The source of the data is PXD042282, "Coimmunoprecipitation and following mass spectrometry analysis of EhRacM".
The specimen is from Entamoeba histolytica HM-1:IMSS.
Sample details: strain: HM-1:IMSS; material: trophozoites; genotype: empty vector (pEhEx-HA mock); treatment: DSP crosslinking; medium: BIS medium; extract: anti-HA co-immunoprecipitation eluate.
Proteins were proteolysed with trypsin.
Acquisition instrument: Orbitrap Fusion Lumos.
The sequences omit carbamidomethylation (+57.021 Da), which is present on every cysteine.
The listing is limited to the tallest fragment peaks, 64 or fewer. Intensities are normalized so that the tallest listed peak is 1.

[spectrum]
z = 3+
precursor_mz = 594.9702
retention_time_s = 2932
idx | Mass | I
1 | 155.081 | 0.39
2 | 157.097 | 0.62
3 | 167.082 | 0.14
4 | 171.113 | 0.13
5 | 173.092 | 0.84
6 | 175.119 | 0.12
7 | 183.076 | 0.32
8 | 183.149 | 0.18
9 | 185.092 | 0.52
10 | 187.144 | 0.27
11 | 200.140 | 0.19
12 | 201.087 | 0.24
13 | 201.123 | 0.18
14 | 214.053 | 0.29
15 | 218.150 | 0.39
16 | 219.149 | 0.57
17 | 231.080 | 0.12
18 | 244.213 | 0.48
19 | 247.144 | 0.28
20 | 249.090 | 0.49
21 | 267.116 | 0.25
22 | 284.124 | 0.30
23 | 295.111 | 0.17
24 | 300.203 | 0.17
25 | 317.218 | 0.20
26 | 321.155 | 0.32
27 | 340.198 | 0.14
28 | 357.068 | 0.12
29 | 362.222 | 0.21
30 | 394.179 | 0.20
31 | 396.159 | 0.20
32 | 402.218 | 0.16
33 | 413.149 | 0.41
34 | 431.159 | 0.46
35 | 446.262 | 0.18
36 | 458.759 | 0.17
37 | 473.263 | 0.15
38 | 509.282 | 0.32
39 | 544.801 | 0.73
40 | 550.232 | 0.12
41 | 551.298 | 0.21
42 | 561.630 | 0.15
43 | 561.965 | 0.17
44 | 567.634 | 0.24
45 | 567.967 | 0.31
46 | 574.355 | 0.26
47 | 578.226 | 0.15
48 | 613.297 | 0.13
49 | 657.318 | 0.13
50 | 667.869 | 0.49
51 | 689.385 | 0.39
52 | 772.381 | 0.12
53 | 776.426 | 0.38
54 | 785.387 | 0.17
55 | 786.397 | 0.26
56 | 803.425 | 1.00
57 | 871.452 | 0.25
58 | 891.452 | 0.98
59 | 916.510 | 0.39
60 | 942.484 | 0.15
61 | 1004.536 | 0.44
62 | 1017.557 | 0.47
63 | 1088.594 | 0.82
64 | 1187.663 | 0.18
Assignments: 171.113 int(VA), 173.092 a(2), 183.076 b(2)-H2O, 200.140 y(2)-H2O, 201.087 b(2), 201.123 y(2)-NH3, 218.150 y(2), 219.149 int(FV-CO), 231.080 int(TM[+15.9949]-H2O), 247.144 int(FV), 249.090 int(TM[+15.9949]), 267.116 int(M[+15.9949]F-CO), 284.124 b(3)-H2O, 295.111 int(M[+15.9949]F), 317.218 y(3), 394.179 int(M[+15.9949]FV), 396.159 int(TM[+15.9949]F), 402.218 y(7)++, 431.159 b(4)-H2O, 446.262 y(4), 458.759 y(8)++, 509.282 y(9)++, 544.801 y(10)++, 574.355 y(5), 578.226 b(5)-H2O, 667.869 y(12)++, 689.385 y(6), 786.397 y(7)-NH3, 803.425 y(7), 916.510 y(8), 1017.557 y(9), 1088.594 y(10), 1187.663 y(11)
Match: EATM[+15.9949]FVATINDKEVAK
Conf.: firm
Alternatives: none
Modifications: oxidation on M4
Monoisotopic mass: 1781.8870 Da
Precursor mass error: +1.0 ppm
Share of listed intensity explained: 58%
Bond coverage: 12 of 15
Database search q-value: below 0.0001
Taxon: Entamoeba histolytica
Order not shown by the fragments: E1-A2, T3-M4, A15-K16